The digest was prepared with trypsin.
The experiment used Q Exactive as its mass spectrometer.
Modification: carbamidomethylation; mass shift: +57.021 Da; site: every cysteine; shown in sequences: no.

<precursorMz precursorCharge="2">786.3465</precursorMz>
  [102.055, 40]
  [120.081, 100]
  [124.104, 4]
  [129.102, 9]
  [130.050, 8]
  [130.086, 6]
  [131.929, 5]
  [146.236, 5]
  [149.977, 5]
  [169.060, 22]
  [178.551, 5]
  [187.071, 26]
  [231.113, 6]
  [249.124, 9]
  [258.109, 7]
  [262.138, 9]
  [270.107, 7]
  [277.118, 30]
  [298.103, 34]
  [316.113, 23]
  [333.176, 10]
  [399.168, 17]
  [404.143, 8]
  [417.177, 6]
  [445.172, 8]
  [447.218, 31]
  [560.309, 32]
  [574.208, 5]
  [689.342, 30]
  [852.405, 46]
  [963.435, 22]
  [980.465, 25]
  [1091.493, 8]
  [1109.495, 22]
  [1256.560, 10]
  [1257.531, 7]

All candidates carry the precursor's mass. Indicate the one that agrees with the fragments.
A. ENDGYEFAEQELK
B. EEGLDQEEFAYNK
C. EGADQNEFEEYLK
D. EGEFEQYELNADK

Answer: D
Matched b and y ions by option: 0 for A, 2 for B, 2 for C and 11 for D.

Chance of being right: 99%
Peak labels: a1 102.06 | immonium F 120.08 | y1-H2O 129.10 | y1-NH3 130.09 | b2-H2O 169.06 | b2 187.07 | int. EF-CO 249.12 | int. EQ 258.11 | y2 262.14 | int. EF 277.12 | b3-H2O 298.10 | b3 316.11 | y3 333.18 | b4-H2O 445.17 | y4 447.22 | y5 560.31 | b5-H2O 574.21 | y6 689.34 | y7 852.41 | y8-NH3 963.44 | y8 980.47 | y9-H2O 1091.49 | y9 1109.50 | y10 1256.56